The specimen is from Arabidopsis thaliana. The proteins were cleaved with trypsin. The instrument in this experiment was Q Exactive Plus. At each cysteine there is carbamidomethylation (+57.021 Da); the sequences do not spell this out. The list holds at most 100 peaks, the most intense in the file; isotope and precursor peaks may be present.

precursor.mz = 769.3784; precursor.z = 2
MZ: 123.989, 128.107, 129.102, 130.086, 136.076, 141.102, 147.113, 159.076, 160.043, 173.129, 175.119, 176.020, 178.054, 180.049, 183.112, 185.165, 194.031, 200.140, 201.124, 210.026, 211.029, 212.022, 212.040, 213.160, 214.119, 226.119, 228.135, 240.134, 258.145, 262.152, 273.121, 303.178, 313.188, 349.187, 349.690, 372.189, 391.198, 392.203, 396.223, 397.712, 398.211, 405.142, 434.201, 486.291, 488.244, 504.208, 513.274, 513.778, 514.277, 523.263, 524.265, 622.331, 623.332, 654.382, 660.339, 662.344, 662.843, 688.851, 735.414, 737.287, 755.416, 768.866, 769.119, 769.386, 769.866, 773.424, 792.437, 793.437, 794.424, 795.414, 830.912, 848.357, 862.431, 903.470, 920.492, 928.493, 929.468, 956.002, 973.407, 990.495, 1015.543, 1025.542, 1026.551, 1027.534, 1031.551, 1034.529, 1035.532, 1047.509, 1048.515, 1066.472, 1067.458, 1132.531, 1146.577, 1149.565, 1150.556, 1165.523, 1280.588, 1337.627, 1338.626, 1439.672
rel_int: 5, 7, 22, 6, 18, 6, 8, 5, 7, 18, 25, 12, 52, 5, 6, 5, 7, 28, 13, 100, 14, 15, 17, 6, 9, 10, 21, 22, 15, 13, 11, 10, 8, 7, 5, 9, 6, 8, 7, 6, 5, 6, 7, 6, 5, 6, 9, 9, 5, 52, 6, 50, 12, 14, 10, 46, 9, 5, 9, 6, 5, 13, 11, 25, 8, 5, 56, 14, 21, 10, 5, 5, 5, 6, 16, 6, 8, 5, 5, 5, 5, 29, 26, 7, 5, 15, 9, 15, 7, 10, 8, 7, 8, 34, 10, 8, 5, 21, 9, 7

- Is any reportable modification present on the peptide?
  No.

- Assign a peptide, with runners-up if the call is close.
  1. VTGMDNQGIVGYQR, confident

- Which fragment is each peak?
  y7+ 792.44
y4+ 523.26
y5+ 622.33
y10+ 1149.57
y1+ 175.12
b3-H2O+ 240.13
y12+ 1337.63
immonium Y 136.08
a2+ 173.13
y8+ 920.49
b3+ 258.15
y9+ 1034.53
y7+ isotope 793.44
b2+ 201.12
y5+ isotope 623.33
y2+ 303.18
y12+ isotope 1338.63
y9+ isotope 1035.53
y6+ 735.41
y10-NH3+ 1132.53
y8-NH3+ 903.47
int TGMD 405.14
b2-H2O+ 183.11
y4+ isotope 524.27
b5+ 504.21

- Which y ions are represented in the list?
  y1, y2, y4, y5, y6, y7, y8, y9, y10 and y12.

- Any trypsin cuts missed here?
  No, none.

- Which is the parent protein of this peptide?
  Syntaxin-51 (SYP51, Q9SA23), residues 123 to 136 (shared; other genes: 1).